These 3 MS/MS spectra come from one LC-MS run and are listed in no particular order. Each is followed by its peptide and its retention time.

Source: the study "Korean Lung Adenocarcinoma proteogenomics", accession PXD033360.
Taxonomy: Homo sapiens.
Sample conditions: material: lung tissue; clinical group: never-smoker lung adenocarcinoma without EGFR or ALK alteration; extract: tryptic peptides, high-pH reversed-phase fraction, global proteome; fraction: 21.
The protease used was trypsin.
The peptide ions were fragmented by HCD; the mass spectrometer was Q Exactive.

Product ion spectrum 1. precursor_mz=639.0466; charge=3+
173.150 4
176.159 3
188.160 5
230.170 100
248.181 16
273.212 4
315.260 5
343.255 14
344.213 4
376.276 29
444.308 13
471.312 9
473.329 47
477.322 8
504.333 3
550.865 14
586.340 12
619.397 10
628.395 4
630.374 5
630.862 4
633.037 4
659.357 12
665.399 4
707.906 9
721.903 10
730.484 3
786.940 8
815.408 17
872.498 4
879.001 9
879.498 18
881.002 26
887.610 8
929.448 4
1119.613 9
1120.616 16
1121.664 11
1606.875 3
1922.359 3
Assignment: (+229.16)-IQN(+0.98)NDNVGK(+229.16)PK(+229.16)
Certainty: near certain
Lower-ranked matches: -
Peak identities:
tag ion: 230.170
a1: 315.260
b1: 343.255
y1: 376.276
y4++: 444.308
b2: 471.312
y2: 473.329
y6++: 550.865
b3: 586.340
NVGK(+229.16) internal: 628.395
prec-H2O+++: 633.037
y8++: 665.399
b9++: 721.903
y10++: 786.940
b5: 815.408
y4: 887.610
b6: 929.448
Retention time: 103.3 min

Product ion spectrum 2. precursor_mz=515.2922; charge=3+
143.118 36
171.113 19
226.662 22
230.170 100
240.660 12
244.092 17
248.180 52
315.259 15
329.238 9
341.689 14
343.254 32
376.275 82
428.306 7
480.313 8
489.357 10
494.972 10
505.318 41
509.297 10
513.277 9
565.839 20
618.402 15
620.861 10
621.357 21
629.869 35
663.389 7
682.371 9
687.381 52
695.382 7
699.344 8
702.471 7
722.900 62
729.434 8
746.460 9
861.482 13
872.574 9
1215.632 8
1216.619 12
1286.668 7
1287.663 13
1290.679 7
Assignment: VADQLRDQLEK(+229.16)
Certainty: near certain
Lower-ranked matches: -
Peak identities:
a2: 143.118
b2: 171.113
tag ion: 230.170
DQ internal: 244.092
y1: 376.275
y2: 505.318
y6++: 509.297
DQLR internal: 513.277
y7++: 565.839
y3: 618.402
y8-H2O++: 620.861
y8-NH3++: 621.357
y8++: 629.869
y9++: 687.381
y10++: 722.900
y4-NH3: 729.434
y4: 746.460
y5: 861.482
Retention time: 107.7 min

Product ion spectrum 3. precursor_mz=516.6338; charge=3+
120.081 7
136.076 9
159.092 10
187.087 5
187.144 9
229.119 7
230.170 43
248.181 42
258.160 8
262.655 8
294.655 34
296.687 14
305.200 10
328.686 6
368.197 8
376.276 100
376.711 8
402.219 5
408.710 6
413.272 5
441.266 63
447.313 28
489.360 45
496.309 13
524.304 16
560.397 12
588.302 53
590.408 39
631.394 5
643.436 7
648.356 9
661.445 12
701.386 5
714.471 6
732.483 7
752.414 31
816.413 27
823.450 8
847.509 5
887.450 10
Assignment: (+229.16)-PNM(+15.99)IDAATLK(+229.16)
Certainty: near certain
Lower-ranked matches: -
Peak identities:
ID internal: 229.119
tag ion: 230.170
y1: 376.276
a2: 413.272
b2: 441.266
y2: 489.360
b3-CH4SO: 524.304
b3: 588.302
y3: 590.408
y4-H2O: 643.436
y4: 661.445
b4: 701.386
y5-H2O: 714.471
y5: 732.483
b5-CH4SO: 752.414
b5: 816.413
b6-CH4SO: 823.450
y6: 847.509
b6: 887.450
Retention time: 129.2 min